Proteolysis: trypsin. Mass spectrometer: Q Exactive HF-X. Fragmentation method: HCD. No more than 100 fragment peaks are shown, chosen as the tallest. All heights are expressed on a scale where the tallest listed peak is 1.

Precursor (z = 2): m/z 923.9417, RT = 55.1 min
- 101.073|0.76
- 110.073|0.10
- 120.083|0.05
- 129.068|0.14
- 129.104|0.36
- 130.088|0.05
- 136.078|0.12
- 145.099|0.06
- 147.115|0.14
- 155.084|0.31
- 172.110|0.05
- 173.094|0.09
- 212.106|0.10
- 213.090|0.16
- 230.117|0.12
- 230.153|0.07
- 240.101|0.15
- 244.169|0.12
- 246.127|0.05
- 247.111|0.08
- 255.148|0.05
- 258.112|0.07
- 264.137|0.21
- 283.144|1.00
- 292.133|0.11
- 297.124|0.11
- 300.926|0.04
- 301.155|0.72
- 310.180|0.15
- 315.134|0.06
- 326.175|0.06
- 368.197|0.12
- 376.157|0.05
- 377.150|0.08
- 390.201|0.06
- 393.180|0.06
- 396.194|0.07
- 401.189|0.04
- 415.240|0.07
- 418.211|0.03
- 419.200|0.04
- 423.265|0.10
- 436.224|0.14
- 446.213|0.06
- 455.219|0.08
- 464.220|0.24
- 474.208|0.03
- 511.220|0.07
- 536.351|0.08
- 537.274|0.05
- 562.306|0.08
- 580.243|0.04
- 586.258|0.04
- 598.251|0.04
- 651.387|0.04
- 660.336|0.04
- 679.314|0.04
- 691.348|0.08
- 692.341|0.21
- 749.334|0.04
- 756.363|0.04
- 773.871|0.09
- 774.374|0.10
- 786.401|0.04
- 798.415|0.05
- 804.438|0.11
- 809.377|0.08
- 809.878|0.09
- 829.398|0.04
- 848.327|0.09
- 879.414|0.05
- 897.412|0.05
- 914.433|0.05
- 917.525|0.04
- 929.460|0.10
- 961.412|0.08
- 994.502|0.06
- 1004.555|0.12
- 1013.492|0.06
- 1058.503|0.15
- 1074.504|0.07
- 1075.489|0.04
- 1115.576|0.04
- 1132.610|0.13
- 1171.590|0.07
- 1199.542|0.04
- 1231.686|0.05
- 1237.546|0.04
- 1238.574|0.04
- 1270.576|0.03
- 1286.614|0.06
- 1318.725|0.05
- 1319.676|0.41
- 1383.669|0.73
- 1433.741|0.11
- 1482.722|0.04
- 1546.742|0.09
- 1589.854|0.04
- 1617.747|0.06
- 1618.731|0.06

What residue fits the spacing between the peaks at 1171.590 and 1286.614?
The distance between the peaks is 115.024, which fits the residue mass of aspartate (D), 115.027.

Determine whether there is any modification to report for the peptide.
Yes, specifically oxidation on M10.

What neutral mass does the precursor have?
Neutral mass = 2 × (m/z − 1.00728) = 1845.869 Da.

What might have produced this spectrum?
ATQYPDIEMM(+15.99)DILYK
Estimated confidence: 85%
Alternative assignments: ATQYPDIEM(+15.99)MDILYK, probability 5%
Localization is not certain.

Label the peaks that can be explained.
147.115 = y1+ | 310.180 = y2+ | 423.265 = y3+ | 536.351 = y4+ | 798.415 = y6+ | 929.460 = y7+ | 1058.503 = y8+ | 1171.590 = y9+ | 1286.614 = y10+ | 1383.669 = y11+ | 692.341 = y11++ | 1546.742 = y12+ | 773.871 = y12++ | 173.094 = b2+ | 301.155 = b3+ | 464.220 = b4+ | 129.104 = y1-H2O+ | 130.088 = y1-NH3+ | 994.502 = y8-CH4SO+ | 1319.676 = y11-CH4SO+ | 660.336 = y11-CH4SO++ | 879.414 = y14-H2O++ | 155.084 = b2-H2O+ | 283.144 = b3-H2O+ | 446.213 = b4-H2O+ | 145.099 = a2+ | 436.224 = a4+ | 212.106 = internal TQ-H2O | 213.090 = internal PD | 230.117 = internal TQ | 264.137 = internal QY-CO | 292.133 = internal QY | 326.175 = internal PDI | 376.157 = internal YPD | 393.180 = internal TQY | 455.219 = internal PDIE | 586.258 = internal PDIEM | 101.073 = imm Q | 136.078 = imm Y | 774.374 = y12++ 13C